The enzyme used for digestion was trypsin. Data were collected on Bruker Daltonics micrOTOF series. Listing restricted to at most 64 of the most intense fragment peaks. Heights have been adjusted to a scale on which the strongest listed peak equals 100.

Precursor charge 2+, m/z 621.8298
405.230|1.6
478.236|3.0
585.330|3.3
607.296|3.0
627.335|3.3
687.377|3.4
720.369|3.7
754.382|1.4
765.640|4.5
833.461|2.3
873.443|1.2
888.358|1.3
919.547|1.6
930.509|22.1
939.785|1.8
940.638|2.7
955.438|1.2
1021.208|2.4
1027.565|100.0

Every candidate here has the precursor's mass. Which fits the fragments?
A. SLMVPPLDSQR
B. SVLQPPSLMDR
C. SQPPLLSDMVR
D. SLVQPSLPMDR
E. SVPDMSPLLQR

C fits best. Matched fragment ions of the b and y series: 0 for A, 0 for B, 6 for C, 0 for D and 0 for E.

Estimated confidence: 99%
Peak annotations: 405.23 = y3 +MVR | 607.30 = y5 +SD | 720.37 = y6 +L | 833.46 = y7 +L | 930.51 = y8 +P | 1027.57 = y9 +P